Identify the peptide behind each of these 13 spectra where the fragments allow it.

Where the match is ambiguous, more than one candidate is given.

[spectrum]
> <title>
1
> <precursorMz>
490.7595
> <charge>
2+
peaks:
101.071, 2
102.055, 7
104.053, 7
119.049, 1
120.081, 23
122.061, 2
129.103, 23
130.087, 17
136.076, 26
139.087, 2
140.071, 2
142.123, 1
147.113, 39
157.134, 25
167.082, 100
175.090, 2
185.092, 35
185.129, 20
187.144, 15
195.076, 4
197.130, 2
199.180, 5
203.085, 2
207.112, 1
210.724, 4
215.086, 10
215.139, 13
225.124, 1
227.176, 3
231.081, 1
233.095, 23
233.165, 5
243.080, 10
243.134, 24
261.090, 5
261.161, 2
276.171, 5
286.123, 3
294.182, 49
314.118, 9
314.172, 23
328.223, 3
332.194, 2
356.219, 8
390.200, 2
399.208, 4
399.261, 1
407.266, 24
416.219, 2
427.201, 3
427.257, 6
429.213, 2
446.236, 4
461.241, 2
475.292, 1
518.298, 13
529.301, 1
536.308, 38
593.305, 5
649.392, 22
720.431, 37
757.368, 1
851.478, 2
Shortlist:
1. EMALELFK [high]
Bonds covered: 7 of 7; Observed mass: 979.504 Da
Annotation: 102.055 = a1, 104.053 = M immonium, 120.081 = F immonium, 129.103 = y1-H2O, 130.087 = y1-NH3, 147.113 = y1, 157.134 = internal AL-CO, 175.090 = internal MA-CO, 185.129 = internal AL, 203.085 = internal MA, 215.139 = internal LE-CO, 225.124 = internal LE-H2O, 233.095 = a2, 233.165 = internal LF-CO, 243.080 = b2-H2O, 243.134 = internal LE, 261.090 = b2, 261.161 = internal LF, 276.171 = y2-H2O, 294.182 = y2, 314.118 = b3-H2O, 314.172 = internal ALE, 356.219 = internal LEL, 390.200 = internal ELF, 407.266 = y3, 427.201 = b4-H2O, 427.257 = internal ALEL, 518.298 = y4-H2O, 536.308 = y4, 649.392 = y5, 720.431 = y6, 851.478 = y7

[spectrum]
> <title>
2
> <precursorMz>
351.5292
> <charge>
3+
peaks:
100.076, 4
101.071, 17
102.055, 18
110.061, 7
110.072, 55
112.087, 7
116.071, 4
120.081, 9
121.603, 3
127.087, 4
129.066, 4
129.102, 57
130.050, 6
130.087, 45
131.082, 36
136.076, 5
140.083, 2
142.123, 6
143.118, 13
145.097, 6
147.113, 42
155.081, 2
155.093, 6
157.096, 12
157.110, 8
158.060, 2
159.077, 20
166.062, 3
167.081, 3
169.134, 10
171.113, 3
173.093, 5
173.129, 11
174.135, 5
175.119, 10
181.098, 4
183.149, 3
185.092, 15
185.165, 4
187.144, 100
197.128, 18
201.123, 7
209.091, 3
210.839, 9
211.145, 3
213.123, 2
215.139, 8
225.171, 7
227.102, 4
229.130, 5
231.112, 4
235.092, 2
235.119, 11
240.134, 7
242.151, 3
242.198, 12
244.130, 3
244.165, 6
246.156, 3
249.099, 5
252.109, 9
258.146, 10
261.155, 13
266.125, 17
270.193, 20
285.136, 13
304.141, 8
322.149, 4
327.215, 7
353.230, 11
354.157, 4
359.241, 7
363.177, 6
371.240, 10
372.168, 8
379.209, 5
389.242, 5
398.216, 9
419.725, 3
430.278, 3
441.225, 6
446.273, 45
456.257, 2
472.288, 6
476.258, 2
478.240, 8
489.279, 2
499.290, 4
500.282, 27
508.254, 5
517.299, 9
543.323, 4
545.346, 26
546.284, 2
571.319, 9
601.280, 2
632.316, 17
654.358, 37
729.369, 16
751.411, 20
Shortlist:
1. TLSPHQLEK [very high]
Bonds covered: 6 of 8; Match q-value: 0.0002; Species: Bacillus subtilis; Observed mass: 1051.566 Da
Annotation: 101.071 = Q immonium, 102.055 = E immonium, 110.072 = H immonium, 129.102 = y1-H2O, 130.087 = y1-NH3, 147.113 = y1, 187.144 = a2, 197.128 = b2-H2O, 215.139 = b2, 258.146 = y2-H2O, 304.141 = internal SPH-H2O, 322.149 = internal SPH, 363.177 = internal PHQ, 379.209 = internal HQL, 389.242 = y3, 419.725 = y7^2, 499.290 = y4-H2O, 508.254 = internal HQLE, 517.299 = y4, 654.358 = y5, 751.411 = y6

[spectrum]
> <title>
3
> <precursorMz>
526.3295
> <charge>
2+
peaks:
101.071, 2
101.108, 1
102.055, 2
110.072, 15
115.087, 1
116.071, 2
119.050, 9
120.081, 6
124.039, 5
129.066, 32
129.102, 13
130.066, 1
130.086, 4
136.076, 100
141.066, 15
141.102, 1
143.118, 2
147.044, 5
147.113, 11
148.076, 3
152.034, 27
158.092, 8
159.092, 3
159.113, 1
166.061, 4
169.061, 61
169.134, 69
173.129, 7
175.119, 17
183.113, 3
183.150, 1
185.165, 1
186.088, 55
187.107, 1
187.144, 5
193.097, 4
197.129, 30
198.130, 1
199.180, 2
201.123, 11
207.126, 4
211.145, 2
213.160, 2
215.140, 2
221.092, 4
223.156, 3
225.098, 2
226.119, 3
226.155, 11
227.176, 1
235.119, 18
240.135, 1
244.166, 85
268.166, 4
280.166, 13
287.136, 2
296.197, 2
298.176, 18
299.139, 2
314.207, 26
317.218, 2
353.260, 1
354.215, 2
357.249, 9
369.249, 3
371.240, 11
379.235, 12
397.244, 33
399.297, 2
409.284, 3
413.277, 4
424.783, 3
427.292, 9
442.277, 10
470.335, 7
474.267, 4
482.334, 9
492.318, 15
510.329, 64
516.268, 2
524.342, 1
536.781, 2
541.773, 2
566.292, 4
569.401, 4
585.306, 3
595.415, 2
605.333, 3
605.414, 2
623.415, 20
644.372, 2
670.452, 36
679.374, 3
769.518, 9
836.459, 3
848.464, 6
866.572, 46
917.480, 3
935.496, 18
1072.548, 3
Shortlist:
1. GQPVTVLIPK [very high]
Bonds covered: 8 of 9; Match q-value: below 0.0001; Species: Bacillus subtilis; Observed mass: 1050.644 Da
Annotation: 101.071 = Q immonium, 101.108 = K immonium, 129.102 = y1-H2O, 130.086 = y1-NH3, 147.113 = y1, 158.092 = a2, 169.061 = b2-NH3, 186.088 = b2, 226.155 = y2-H2O, 244.166 = y2, 280.166 = internal PVT-H2O, 296.197 = internal TVL-H2O, 298.176 = internal PVT, 314.207 = internal TVL, 357.249 = y3, 397.244 = internal PVTV, 413.277 = internal VTVL, 424.783 = y8-H2O^2, 427.292 = internal TVLI, 470.335 = y4, 510.329 = internal PVTVL, 569.401 = y5, 623.415 = internal PVTVLI, 670.452 = y6, 769.518 = y7, 866.572 = y8

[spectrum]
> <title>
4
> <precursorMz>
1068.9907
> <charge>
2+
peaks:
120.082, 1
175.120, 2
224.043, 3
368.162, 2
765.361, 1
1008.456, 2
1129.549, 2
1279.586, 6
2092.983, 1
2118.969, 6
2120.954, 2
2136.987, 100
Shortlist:
1. YGFIYVDRDNEGNGTFNR [high]
Bonds covered: 5 of 17; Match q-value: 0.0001; Species: Bacillus subtilis; Observed mass: 2135.967 Da
Annotation: 120.082 = F immonium, 175.120 = y1, 368.162 = b3, 765.361 = y7, 1008.456 = y9, 1129.549 = b9, 1279.586 = y11, 2136.987 = parent

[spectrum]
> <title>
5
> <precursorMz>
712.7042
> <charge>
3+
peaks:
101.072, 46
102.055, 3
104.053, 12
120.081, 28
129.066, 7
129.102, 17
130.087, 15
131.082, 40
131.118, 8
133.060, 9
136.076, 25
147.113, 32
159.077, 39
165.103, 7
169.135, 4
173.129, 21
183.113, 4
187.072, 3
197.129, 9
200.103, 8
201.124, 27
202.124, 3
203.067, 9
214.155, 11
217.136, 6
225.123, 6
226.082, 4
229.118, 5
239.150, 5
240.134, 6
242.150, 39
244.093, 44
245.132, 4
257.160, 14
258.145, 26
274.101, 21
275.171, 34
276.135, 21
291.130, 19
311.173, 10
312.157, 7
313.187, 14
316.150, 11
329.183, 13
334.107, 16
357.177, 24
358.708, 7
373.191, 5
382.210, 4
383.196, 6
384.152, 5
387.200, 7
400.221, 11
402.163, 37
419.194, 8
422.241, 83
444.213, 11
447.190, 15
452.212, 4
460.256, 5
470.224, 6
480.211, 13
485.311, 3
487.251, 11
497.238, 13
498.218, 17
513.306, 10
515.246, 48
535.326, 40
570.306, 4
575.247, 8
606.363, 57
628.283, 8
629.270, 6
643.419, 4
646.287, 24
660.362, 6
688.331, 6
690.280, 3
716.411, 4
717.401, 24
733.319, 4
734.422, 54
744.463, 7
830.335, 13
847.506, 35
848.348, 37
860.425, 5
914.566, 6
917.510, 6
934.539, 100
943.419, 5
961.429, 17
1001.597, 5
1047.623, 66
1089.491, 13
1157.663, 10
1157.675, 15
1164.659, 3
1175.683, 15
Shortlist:
1. SADQLMSDIQLSLQALFQK [very high]
Bonds covered: 17 of 18; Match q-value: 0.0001; Species: Bacillus subtilis; Observed mass: 2135.091 Da
Annotation: 101.072 = Q immonium, 104.053 = M immonium, 120.081 = F immonium, 129.102 = y1-H2O, 130.087 = y1-NH3, 131.082 = a2, 147.113 = y1, 159.077 = b2, 173.129 = internal LS-CO, 183.113 = internal LS-H2O, 187.072 = internal AD, 200.103 = internal QA, 201.124 = internal LS, 203.067 = internal SD, 214.155 = internal QL-CO, 217.136 = internal LM-CO, 229.118 = internal DI, 242.150 = internal QL, 244.093 = internal DQ, 245.132 = internal LM, 257.160 = y2-H2O, 258.145 = y2-NH3, 274.101 = b3, 275.171 = y2, 276.135 = internal FQ, 311.173 = internal QLS-H2O, 313.187 = internal LQA, 316.150 = internal SDI, 329.183 = internal QLS, 334.107 = internal MSD, 357.177 = internal DQL, 373.191 = internal QLM, 384.152 = b4-H2O, 400.221 = internal SLQA, 402.163 = b4, 422.241 = y3, 444.213 = internal SDIQ, 447.190 = internal LMSD, 460.256 = internal QALF, 487.251 = a5, 497.238 = b5-H2O, 498.218 = b5-NH3, 515.246 = b5, 535.326 = y4, 606.363 = y5, 628.283 = b6-H2O, 646.287 = b6, 717.401 = y6-NH3, 733.319 = b7, 734.422 = y6, 830.335 = b8-H2O, 847.506 = y7, 848.348 = b8, 917.510 = y8-NH3, 934.539 = y8, 943.419 = b9-H2O, 961.429 = b9, 1047.623 = y9, 1089.491 = b10, 1157.663 = y10-H2O, 1175.683 = y10

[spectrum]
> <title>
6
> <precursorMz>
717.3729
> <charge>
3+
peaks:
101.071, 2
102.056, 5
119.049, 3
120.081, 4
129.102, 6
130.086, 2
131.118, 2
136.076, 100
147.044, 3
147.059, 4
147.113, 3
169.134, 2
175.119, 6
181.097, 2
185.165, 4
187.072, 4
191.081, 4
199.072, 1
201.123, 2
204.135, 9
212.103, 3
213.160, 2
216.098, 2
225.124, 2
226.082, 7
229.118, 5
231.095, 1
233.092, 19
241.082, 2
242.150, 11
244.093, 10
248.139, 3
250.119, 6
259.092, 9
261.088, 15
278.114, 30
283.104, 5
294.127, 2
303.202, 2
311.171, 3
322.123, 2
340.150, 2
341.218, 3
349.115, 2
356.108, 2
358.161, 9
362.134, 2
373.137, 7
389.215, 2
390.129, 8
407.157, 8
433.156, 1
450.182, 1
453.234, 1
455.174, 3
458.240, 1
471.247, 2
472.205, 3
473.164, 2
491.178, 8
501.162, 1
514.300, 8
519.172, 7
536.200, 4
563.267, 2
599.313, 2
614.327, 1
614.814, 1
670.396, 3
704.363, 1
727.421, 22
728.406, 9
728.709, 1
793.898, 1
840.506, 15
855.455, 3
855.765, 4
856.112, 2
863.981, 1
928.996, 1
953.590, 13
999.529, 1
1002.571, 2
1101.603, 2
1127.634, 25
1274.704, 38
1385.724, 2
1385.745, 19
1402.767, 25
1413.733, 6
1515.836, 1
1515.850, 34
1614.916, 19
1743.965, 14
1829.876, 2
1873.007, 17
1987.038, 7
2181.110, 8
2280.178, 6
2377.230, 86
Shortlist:
1. YNEEVIQFC[+71.0371]LIGRPNVGK [high]
Species: Bacillus subtilis; Observed mass: 2149.097 Da
Annotation: 101.071 = Q immonium, 102.056 = E immonium, 120.081 = F immonium, 129.102 = y1-H2O, 130.086 = y1-NH3, 136.076 = Y immonium, 147.113 = y1, 185.165 = internal VI-CO, 201.123 = internal EV-CO, 204.135 = y2, 212.103 = internal PN, 213.160 = internal VI, 216.098 = internal NE-CO, 226.082 = internal NE-H2O, 229.118 = internal EV, 241.082 = internal EE-H2O, 242.150 = internal IQ, 244.093 = internal NE, 250.119 = a2, 259.092 = internal EE, 261.088 = b2-NH3, 278.114 = b2, 294.127 = internal FC[+71.0371]-CO, 303.202 = y3, 311.171 = internal PNV, 322.123 = internal FC[+71.0371], 340.150 = internal EEV-H2O, 341.218 = internal VIQ, 358.161 = internal EEV, 373.137 = internal NEE, 390.129 = b3-NH3, 407.157 = b3, 450.182 = internal QFC[+71.0371], 458.240 = internal C[+71.0371]LIG, 471.247 = internal EEVI, 472.205 = internal NEEV, 514.300 = y5, 519.172 = b4-NH3, 536.200 = b4, 563.267 = internal IQFC[+71.0371], 670.396 = y6, 727.421 = y7, 840.506 = y8, 953.590 = y9, 1127.634 = y10, 1274.704 = y11, 1385.745 = y12-NH3, 1402.767 = y12, 1515.850 = y13, 1614.916 = y14, 1743.965 = y15, 1873.007 = y16, 1987.038 = y17

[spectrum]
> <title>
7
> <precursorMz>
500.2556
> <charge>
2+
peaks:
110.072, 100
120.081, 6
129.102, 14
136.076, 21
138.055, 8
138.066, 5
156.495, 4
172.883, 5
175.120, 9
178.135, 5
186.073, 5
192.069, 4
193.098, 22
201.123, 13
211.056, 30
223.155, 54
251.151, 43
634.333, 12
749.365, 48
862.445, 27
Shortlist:
1. HLDAC[+71.0371]ITR [high]
Species: Bacillus subtilis; Observed mass: 998.497 Da
Annotation: 110.072 = H immonium, 175.120 = y1, 223.155 = a2, 251.151 = b2, 634.333 = y5, 749.365 = y6, 862.445 = y7

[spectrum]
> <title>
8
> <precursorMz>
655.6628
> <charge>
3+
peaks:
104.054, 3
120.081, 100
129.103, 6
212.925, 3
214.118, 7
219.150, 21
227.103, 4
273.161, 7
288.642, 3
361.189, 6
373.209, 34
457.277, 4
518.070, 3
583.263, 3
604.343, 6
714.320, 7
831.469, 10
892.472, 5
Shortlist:
1. MPEDLQM[Oxidation]LVFSATIPEK [low]
2. M[Oxidation]PEDLQMLVFSATIPEK [very low]
Observed mass: 1963.967 Da
Annotation under the best match: 104.054 = M immonium, 120.081 = F immonium, 129.103 = y1-H2O, 227.103 = internal PE, 373.209 = y3, 714.320 = b6, 892.472 = y8

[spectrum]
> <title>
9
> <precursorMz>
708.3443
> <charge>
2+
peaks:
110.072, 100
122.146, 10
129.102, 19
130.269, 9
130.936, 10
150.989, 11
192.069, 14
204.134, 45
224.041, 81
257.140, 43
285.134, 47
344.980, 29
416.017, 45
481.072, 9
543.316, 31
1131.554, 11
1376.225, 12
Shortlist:
1. HFAEETSAPLEGK [high]
Bonds covered: 3 of 12; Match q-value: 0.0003; Species: Bacillus subtilis; Observed mass: 1414.674 Da
Annotation: 110.072 = H immonium, 129.102 = y1-H2O, 204.134 = y2, 257.140 = a2, 285.134 = b2, 543.316 = y5, 1131.554 = y11

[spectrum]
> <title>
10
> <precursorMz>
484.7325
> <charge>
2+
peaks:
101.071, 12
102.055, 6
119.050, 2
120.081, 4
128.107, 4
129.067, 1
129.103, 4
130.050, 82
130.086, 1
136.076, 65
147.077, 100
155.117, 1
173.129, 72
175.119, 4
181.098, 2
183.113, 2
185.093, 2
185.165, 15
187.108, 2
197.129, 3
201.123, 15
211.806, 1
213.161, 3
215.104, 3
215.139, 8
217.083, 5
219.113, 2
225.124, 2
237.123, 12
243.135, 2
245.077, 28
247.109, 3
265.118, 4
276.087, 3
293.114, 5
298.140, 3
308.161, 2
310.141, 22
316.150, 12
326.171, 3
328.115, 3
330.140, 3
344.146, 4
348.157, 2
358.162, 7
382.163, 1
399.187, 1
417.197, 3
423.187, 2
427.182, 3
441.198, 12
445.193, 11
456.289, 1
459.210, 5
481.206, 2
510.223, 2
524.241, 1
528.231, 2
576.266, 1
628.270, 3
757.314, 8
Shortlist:
1. TVDEITYQ [very high]
Bonds covered: 5 of 7; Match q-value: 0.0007; Species: Bacillus subtilis; Observed mass: 967.450 Da
Annotation: 101.071 = Q immonium, 102.055 = E immonium, 129.067 = y1-H2O, 130.050 = y1-NH3, 136.076 = Y immonium, 147.077 = y1, 173.129 = a2, 183.113 = b2-H2O, 187.108 = internal VD-CO, 197.129 = internal IT-H2O, 201.123 = b2, 215.104 = internal VD, 215.139 = internal IT, 217.083 = internal DE-CO, 225.124 = internal EI-H2O, 237.123 = internal TY-CO, 243.135 = internal EI, 245.077 = internal DE, 247.109 = internal TY-H2O, 265.118 = internal TY, 293.114 = y2-NH3, 298.140 = b3-H2O, 310.141 = y2, 316.150 = b3, 344.146 = internal VDE, 358.162 = internal DEI, 417.197 = a4, 427.182 = b4-H2O, 445.193 = b4, 459.210 = internal DEIT

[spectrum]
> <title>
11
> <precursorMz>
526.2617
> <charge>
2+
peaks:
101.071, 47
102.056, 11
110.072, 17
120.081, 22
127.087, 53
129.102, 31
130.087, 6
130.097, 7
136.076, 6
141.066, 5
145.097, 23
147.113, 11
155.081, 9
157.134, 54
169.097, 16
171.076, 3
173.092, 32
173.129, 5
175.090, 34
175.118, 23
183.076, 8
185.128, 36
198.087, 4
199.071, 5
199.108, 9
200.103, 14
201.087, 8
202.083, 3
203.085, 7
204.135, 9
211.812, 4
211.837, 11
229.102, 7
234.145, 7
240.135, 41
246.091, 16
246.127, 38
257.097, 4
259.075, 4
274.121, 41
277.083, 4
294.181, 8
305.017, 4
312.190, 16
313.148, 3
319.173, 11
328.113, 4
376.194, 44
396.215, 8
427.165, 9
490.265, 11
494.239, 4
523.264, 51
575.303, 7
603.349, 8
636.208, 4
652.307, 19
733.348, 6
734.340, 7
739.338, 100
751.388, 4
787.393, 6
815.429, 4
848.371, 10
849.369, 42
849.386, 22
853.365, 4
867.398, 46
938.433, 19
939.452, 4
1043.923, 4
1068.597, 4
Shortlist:
1. LAQSEFGGSR [very high]
Bonds covered: 8 of 9; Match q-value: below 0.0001; Species: Bacillus subtilis; Observed mass: 1050.509 Da
Annotation: 101.071 = Q immonium, 102.056 = E immonium, 120.081 = F immonium, 157.134 = a2, 175.118 = y1, 185.128 = b2, 202.083 = internal GGS, 319.173 = y3, 376.194 = y4, 523.264 = y5, 652.307 = y6, 733.348 = b7, 739.338 = y7, 849.386 = y8-H2O, 867.398 = y8, 938.433 = y9

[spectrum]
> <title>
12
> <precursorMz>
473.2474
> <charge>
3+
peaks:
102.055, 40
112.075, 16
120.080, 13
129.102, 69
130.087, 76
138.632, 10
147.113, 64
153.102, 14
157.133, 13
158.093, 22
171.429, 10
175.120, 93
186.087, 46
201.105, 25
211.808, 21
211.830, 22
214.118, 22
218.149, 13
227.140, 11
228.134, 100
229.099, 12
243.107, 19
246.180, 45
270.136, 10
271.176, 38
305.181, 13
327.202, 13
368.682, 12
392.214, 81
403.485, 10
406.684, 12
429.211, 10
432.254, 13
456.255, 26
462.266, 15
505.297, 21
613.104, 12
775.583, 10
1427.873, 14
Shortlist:
1. INVNTENQISSAK [very high]
Bonds covered: 7 of 12; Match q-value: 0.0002; Species: Bacillus subtilis; Observed mass: 1416.720 Da
Annotation: 102.055 = E immonium, 129.102 = y1-H2O, 130.087 = y1-NH3, 147.113 = y1, 218.149 = y2, 228.134 = b2, 305.181 = y3, 327.202 = b3, 392.214 = y4, 429.211 = internal NVNT, 505.297 = y5

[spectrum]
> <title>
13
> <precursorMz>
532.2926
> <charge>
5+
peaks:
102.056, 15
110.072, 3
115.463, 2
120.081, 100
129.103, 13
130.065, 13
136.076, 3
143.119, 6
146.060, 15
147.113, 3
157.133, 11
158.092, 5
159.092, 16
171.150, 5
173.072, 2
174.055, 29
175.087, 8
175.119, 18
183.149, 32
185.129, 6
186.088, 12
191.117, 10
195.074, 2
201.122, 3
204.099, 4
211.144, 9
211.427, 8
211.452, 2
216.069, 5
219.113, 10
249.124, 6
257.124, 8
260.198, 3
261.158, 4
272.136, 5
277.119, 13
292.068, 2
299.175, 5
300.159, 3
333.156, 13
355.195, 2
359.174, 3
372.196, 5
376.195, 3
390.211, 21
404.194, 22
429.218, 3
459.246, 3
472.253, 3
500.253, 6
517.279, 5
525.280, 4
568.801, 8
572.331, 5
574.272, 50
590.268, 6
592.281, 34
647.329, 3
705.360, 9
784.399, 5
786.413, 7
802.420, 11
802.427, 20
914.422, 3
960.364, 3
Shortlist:
1. KLTGDWTWLIPPISPAATHIFHR [high]
Bonds covered: 7 of 22; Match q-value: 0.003; Species: Bacillus subtilis; Observed mass: 2656.427 Da
Annotation: 110.072 = H immonium, 120.081 = F immonium, 158.092 = y1-NH3, 159.092 = W immonium, 175.119 = y1, 355.195 = y5^2, 459.246 = y3, 525.280 = y9^2, 568.801 = y10^2, 572.331 = y4, 784.399 = b7-H2O, 802.420 = b7

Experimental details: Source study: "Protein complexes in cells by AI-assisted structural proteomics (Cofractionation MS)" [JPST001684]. The sample analysed here came from Bacillus subtilis subsp. subtilis str. 168. The digesting enzyme was trypsin. The measurements were made on Q Exactive.